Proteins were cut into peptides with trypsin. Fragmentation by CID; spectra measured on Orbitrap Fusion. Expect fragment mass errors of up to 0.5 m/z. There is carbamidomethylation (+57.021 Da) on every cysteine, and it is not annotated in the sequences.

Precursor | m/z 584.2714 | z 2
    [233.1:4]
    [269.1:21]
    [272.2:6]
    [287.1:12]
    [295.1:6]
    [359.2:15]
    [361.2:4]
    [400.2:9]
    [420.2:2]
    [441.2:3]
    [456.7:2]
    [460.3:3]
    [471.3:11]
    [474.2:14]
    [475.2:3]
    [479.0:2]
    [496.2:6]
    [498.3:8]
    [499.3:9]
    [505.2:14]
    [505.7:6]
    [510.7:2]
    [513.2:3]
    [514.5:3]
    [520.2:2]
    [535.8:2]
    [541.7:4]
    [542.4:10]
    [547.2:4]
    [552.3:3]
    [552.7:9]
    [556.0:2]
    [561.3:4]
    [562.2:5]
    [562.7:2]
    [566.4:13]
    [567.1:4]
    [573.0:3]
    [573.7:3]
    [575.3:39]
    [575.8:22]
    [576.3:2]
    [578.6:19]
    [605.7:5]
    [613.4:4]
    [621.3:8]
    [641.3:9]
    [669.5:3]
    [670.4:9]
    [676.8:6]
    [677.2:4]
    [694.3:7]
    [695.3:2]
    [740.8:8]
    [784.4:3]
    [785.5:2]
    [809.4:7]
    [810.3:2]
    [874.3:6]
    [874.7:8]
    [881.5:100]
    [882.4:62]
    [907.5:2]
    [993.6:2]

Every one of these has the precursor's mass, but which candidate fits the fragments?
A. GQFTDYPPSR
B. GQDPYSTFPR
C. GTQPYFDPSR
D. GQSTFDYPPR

Answer: C
Counting the matched b and y ions gives 5 for A, 5 for B, 13 for C and 3 for D.

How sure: 0.99
Marked peaks:
269.1: b3-H2O
287.1: b3
359.2: y3
441.2: y7^2
474.2: y4
475.2: y4+i
505.2: y8^2
547.2: b5
575.3: precursor-H2O^2
621.3: y5
677.2: b6-NH3
694.3: b6
695.3: b6+i
784.4: y6
809.4: b7
810.3: b7+i
881.5: y7
882.4: y7+i